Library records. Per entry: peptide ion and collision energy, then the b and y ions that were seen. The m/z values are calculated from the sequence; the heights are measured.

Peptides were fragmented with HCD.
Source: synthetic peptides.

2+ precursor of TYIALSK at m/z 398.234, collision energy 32
```
147.113 <142> [y1],
234.145 <544> [y2],
265.118 <309> [b2],
347.229 <282> [y3],
347.710 <12> [y6^2+],
378.202 <21> [b3],
418.266 <489> [y4],
449.239 <15> [b4],
531.350 <999> [y5],
694.413 <161> [y6]
```

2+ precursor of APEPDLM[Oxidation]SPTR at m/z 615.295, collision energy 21
```
169.097 <193> [b2],
175.119 <21> [y1],
298.140 <609> [b3],
373.219 <24> [y3],
418.203 <24> [y7^2+],
460.251 <95> [y4],
466.729 <427> [y8^2+],
510.219 <37> [b5],
531.250 <226> [y9^2+],
579.777 <462> [y10^2+],
607.287 <138> [y5],
720.371 <62> [y6],
857.371 <24> [b8],
932.451 <999> [y8],
1061.493 <194> [y9]
```

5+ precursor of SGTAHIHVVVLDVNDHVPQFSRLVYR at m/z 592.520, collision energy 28
```
145.061 <72> [b2],
175.119 <24> [y1],
219.129 <13> [y3^2+],
246.108 <45> [b3],
317.146 <8> [b4],
338.182 <6> [y2],
352.677 <206> [b7^2+],
389.221 <36> [y9^3+],
402.212 <309> [b8^2+],
451.746 <236> [b9^2+],
454.204 <26> [b5],
467.930 <80> [y11^3+],
501.280 <110> [b10^2+],
506.272 <35> [y12^3+],
534.801 <10> [y8^2+],
544.286 <60> [y13^3+],
557.822 <28> [b11^2+],
565.625 <127> [b16^3+],
567.289 <38> [b6],
577.309 <305> [y14^3+],
583.327 <999> [y9^2+],
598.648 <55> [b17^3+],
615.336 <144> [b12^2+],
615.652 <184> [y15^3+],
632.862 <151> [y10^2+],
653.346 <348> [y16^3+],
664.870 <13> [b13^2+],
686.369 <492> [y17^3+],
701.391 <103> [y11^2+],
719.392 <406> [y18^3+],
721.891 <9> [b14^2+],
752.415 <40> [y19^3+],
758.905 <45> [y12^2+],
779.405 <51> [b15^2+],
798.101 <43> [y20^3+],
803.416 <63> [b8],
815.926 <94> [y13^2+],
865.460 <27> [y14^2+],
902.484 <26> [b9],
922.974 <60> [y15^2+],
979.516 <69> [y16^2+],
1001.553 <14> [b10],
1029.050 <18> [y17^2+]
```

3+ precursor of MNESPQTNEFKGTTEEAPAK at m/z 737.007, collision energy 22
```
246.091 <380> [b2],
315.203 <41> [y3],
375.133 <262> [b3],
386.240 <36> [y4],
462.165 <242> [b4],
515.282 <10> [y5],
516.272 <44> [y10^2+],
559.218 <7> [b5],
589.806 <37> [y11^2+],
644.325 <27> [y6],
654.328 <23> [y12^2+],
682.301 <14> [b12^2+],
711.349 <39> [y13^2+],
732.825 <23> [b13^2+],
745.373 <42> [y7],
761.873 <59> [y14^2+],
783.349 <10> [b14^2+],
788.324 <9> [b7],
825.902 <29> [y15^2+],
846.420 <16> [y8],
874.429 <999> [y16^2+],
902.367 <7> [b8],
903.442 <57> [y9],
912.391 <20> [b16^2+],
917.945 <630> [y17^2+],
947.910 <13> [b17^2+],
982.466 <563> [y18^2+],
1031.955 <14> [b19^2+],
1039.487 <288> [y19^2+],
1178.478 <8> [b10]
```

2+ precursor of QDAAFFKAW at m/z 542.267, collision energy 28
```
205.097 <554> [y1],
244.093 <551> [b2],
276.134 <524> [y2],
315.130 <385> [b3],
349.687 <171> [y5^2+],
385.205 <56> [y6^2+],
386.167 <163> [b4],
404.229 <582> [y3],
404.703 <6> [b7^2+],
420.724 <18> [y7^2+],
440.222 <73> [b8^2+],
478.237 <4> [y8^2+],
551.298 <999> [y4],
698.366 <751> [y5],
769.403 <299> [y6],
808.399 <15> [b7],
840.440 <256> [y7],
879.436 <77> [b8],
955.467 <97> [y8]
```

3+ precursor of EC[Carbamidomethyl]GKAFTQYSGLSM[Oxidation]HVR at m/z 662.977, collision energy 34
```
175.119 <861> [y1],
206.127 <120> [y3^2+],
274.187 <255> [y2],
290.081 <170> [b2],
323.160 <190> [y5^2+],
347.102 <51> [b3],
408.213 <213> [y7^2+],
411.246 <372> [y3],
451.729 <223> [y8^2+],
461.708 <49> [b8^2+],
475.197 <60> [b4],
533.261 <77> [y9^2+],
543.240 <51> [b9^2+],
546.234 <106> [b5],
558.282 <220> [y4],
645.314 <999> [y5],
693.302 <125> [b6],
794.350 <120> [b7],
815.419 <956> [y7],
849.425 <128> [y15^2+],
902.451 <992> [y8],
922.409 <280> [b8],
1065.515 <503> [y9],
1229.526 <50> [b11]
```

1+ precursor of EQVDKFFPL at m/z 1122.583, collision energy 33
```
229.155 <155> [y2],
258.108 <587> [b2],
357.177 <221> [b3],
376.223 <84> [y3],
600.299 <185> [b5],
651.386 <73> [y5],
747.367 <999> [b6],
766.413 <35> [y6],
865.482 <21> [y7],
894.436 <740> [b7],
991.488 <25> [b8]
```

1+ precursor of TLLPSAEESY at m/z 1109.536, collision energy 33
```
182.081 <52> [y1],
215.139 <299> [b2],
269.113 <80> [y2],
328.223 <97> [b3],
398.156 <37> [y3],
425.276 <19> [b4],
527.198 <37> [y4],
583.345 <55> [b6],
598.235 <28> [y5],
685.268 <14> [y6],
712.388 <47> [b7],
782.320 <999> [y7],
841.430 <32> [b8],
895.404 <170> [y8],
928.462 <21> [b9]
```

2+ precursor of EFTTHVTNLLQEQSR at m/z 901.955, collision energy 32
```
175.119 <59> [y1],
262.151 <38> [y2],
277.118 <57> [b2],
378.166 <35> [b3],
390.210 <90> [y3],
519.252 <82> [y4],
616.273 <210> [b5],
647.311 <158> [y5],
662.852 <268> [y11^2+],
713.376 <81> [y12^2+],
715.341 <167> [b6],
760.395 <201> [y6],
763.900 <71> [y13^2+],
816.389 <32> [b7],
837.434 <55> [y14^2+],
873.479 <116> [y7],
930.432 <26> [b8],
987.522 <234> [y8],
1043.516 <42> [b9],
1088.569 <999> [y9],
1156.600 <30> [b10],
1187.638 <591> [y10],
1324.697 <224> [y11],
1425.745 <74> [y12],
1526.792 <37> [y13]
```

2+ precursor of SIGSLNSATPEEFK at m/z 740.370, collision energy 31
```
147.113 <122> [y1],
201.123 <238> [b2],
258.145 <102> [b3],
294.181 <255> [y2],
345.177 <235> [b4],
423.224 <84> [y3],
458.261 <48> [b5],
552.266 <46> [y4],
572.304 <48> [b6],
611.801 <104> [y11^2+],
640.312 <56> [y12^2+],
649.319 <999> [y5],
750.367 <404> [y6],
821.404 <389> [y7],
908.436 <531> [y8],
1022.479 <732> [y9],
1135.563 <187> [y10],
1222.595 <122> [y11],
1279.616 <190> [y12]
```

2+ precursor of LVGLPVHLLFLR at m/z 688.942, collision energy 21
```
175.119 <18> [y1],
213.160 <100> [b2],
270.181 <244> [b3],
288.203 <14> [y2],
383.265 <290> [b4],
435.271 <35> [y3],
480.318 <13> [b5],
497.813 <322> [y8^2+],
548.355 <31> [y4],
554.355 <41> [y9^2+],
579.386 <19> [b6],
582.866 <332> [y10^2+],
632.400 <72> [y11^2+],
661.440 <47> [y5],
716.445 <25> [b7],
798.498 <53> [y6],
829.529 <17> [b8],
897.567 <18> [y7],
942.614 <19> [b9],
994.620 <999> [y8],
1089.682 <15> [b10],
1164.725 <128> [y10],
1202.766 <21> [b11]
```

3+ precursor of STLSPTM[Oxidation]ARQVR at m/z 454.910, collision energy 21
```
175.119 <7> [y1],
189.087 <158> [b2],
302.171 <16> [b3],
315.196 <2> [y5^2+],
389.203 <37> [b4],
439.237 <13> [y7^2+],
487.764 <446> [y8^2+],
531.280 <761> [y9^2+],
587.304 <7> [b6],
587.822 <999> [y10^2+],
638.346 <22> [y11^2+]
```